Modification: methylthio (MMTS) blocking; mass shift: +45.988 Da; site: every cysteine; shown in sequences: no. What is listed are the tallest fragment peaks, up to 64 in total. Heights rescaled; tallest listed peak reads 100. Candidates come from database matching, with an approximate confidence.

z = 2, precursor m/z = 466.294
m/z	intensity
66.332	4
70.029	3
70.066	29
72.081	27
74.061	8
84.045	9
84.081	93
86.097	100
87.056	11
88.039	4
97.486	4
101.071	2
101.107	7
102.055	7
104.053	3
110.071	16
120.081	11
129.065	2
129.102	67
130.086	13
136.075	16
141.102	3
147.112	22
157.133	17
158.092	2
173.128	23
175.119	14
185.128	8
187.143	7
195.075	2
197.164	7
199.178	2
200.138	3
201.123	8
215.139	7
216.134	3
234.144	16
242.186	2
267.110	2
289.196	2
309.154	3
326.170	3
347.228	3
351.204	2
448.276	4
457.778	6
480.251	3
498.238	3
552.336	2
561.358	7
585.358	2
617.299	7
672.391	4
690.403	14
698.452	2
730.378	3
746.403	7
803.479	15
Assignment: KLEITLSK (prob. 99%)
PTMs: none; Chemical formula: C42H78N10O13; Theoretical neutral mass: 930.5750 Da; Backbone bonds with an ion: 7 of 7; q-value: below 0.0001; Stretches of unproven order: none
Identified fragments: 74.061 [Imm-T], 84.045 [Imm-E-H2O], 84.081 [Imm-K-NH3], 86.097 [Imm-L/I], 101.107 [a1], 102.055 [Imm-E], 129.102 [y1-H2O], 130.086 [y1-NH3], 147.112 [y1], 216.134 [y2-H2O], 234.144 [y2], 242.186 [b2], 347.228 [y3], 448.276 [y4], 457.778 [precursor-NH3++], 561.358 [y5], 585.358 [b5], 672.391 [y6-H2O], 690.403 [y6], 803.479 [y7]

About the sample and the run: Sample from Saccharomyces cerevisiae. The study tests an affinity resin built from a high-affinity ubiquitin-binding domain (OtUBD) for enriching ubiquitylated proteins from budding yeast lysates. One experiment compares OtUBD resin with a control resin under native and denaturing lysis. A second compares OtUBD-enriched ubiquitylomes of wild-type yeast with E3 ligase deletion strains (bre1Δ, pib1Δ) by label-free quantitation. Experimental condition: material: whole cell lysate, affinity pulldown eluate; medium: YPD; time: mid-exponential phase. The sample was digested using trypsin. The instrument was Q Exactive.